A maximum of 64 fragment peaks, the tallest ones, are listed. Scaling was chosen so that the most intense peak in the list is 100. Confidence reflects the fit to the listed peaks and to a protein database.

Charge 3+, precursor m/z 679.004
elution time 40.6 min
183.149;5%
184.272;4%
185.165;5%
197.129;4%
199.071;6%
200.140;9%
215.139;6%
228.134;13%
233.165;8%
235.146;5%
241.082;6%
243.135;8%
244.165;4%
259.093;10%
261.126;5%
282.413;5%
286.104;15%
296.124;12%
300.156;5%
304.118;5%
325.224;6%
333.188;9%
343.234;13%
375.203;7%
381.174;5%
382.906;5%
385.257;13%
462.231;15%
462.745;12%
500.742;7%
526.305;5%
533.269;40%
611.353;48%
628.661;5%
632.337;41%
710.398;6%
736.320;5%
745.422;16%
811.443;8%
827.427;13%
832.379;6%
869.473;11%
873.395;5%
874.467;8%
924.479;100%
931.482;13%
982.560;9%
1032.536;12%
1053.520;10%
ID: EKAEDYPGITGELVAEASR
Certainty: 0.99
Not ruled out: none close
Mods: none
Molecular formula: C87H139N23O33
Monoisotopic mass: 2033.9906 Da
Intensity explained: 28%
Bonds covered: 9 of 18
Protein: UDP-N-acetylmuramate--L-alanine ligase (murC, Q8KGD5)
Residues: 396-414
Protein's organism: Chlorobaculum tepidum
Precursor neutral mass: 2033.990 Da
Identified fragments: 632.34: y6; 533.27: y5; 745.42: y7; 462.23: y4; 931.48: y9; 1032.54: y10; 333.19: y3; 874.47: y8; 736.32: b6; 300.16: GEL internal

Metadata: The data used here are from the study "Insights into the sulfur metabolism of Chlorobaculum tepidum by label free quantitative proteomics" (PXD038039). Sample organism: Chlorobaculum tepidum TLS. Sample conditions: material: extracellular sulfur globules; time: 40 hours post incubation. The digest was prepared with trypsin. MS/MS fragmentation: HCD.